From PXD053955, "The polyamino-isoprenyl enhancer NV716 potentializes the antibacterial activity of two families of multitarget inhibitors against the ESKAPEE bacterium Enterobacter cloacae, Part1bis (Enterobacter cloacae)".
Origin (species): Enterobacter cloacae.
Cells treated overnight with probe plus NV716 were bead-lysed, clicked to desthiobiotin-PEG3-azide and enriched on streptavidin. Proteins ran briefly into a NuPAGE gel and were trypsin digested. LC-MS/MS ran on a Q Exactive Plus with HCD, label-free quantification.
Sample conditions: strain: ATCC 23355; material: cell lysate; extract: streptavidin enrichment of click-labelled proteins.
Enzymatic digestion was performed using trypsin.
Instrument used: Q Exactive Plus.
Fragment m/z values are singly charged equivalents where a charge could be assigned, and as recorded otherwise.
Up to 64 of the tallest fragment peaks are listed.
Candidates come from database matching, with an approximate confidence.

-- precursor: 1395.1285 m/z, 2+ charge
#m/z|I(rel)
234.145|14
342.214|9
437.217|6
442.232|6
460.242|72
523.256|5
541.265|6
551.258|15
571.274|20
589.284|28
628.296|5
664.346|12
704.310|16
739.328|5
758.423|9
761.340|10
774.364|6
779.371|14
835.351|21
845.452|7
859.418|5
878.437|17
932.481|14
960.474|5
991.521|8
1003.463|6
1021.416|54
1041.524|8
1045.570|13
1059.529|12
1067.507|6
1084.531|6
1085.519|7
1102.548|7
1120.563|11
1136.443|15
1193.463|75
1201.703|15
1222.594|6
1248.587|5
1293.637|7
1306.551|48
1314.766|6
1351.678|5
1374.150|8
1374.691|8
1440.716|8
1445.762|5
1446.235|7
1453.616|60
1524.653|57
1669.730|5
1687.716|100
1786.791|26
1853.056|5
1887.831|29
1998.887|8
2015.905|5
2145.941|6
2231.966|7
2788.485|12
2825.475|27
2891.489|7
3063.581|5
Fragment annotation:
* 234.145 = y2 +SK
* 460.242 = y4 +PE
* 589.284 = y5 +E
* 704.310 = y6 +D
* 835.351 = y7 +M
* 1021.416 = y9 +GE
* 1136.443 = y10 +D
* 1193.463 = y11 +G
* 1306.551 = y12 +L
* 1453.616 = y13 +F
* 1524.653 = y14 +A
* 1687.716 = y15 +Y
* 1786.791 = y16 +V
* 1887.831 = y17 +T
* 2015.905 = y18 +Q
* 2231.966 = y20 +SE
* 342.214 = b3 +GLK[Carbamyl]
* 774.364 = b7
* 1003.463 = b9 +QT
* 1102.548 = b10 +V
* 442.232 = y4-H2O
* 571.274 = y5-H2O
* 541.265 = b5-NH3
* 628.296 = b6-NH3
* 1084.531 = b10-H2O
* 1085.519 = b10-NH3
* 1248.587 = b11-NH3
Plausible peptides:
#1 GLK[Carbamyl]DTSEQTVYAFLGDGEMDEPESK	90%
Mods: carbamylation on K3; Elemental formula: C118H181N29O47S; Precursor error: +1.4 ppm; Intensity explained: 68%; Cleavages seen: 17 of 24; Precursor neutral mass: 2788.242 Da